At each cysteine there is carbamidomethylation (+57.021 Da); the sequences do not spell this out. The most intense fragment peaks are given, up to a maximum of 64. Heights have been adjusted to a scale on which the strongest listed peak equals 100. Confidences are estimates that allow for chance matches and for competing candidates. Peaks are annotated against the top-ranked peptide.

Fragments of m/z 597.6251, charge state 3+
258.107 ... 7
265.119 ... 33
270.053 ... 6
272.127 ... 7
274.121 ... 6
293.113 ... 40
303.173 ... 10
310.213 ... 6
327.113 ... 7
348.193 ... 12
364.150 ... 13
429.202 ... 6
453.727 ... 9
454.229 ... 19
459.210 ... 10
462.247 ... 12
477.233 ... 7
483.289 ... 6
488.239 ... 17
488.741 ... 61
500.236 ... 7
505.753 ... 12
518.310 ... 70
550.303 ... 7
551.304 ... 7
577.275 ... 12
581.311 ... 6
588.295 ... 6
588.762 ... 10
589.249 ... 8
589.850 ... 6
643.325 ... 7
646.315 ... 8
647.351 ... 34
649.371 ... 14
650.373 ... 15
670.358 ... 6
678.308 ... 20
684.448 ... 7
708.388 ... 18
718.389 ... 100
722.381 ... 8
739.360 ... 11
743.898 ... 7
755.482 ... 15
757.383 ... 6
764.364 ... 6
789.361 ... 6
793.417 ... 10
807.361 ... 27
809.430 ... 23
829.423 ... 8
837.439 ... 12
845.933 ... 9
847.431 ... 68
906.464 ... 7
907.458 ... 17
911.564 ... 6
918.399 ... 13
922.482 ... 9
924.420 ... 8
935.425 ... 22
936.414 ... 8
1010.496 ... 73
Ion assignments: y3 (462.247), y4 (577.275), y5 (678.308), y6 (807.361), y7 (935.425), y11²⁺ (646.315), y13²⁺ (739.360), b5 (500.236), b8 (757.383), y6-H2O (789.361), y7-NH3 (918.399), y7-H2O²⁺ (459.210)
Peptide candidates:
* LEAGELGSVQETDTWR	fairly high, 90%
Calculated mass: 1789.8483 Da; Matched intensity: 15%; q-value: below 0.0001; From protein: Lipoprotein (MXAN_6225, Q1CZ17); Location: 281-296; Species: Myxococcus xanthus; Observed mass: 1789.853 Da; Residues the ladder does not order: L1-A3, G4-E5, L6-S8, T14-R16

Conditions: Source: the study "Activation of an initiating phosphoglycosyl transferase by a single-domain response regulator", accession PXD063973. The sample was obtained from Myxococcus xanthus DK 1622. Sample details: strain: DK1622 background; material: cells. For digestion, trypsin was used. The spectra come from Orbitrap Exploris 480, and fragmentation was by HCD.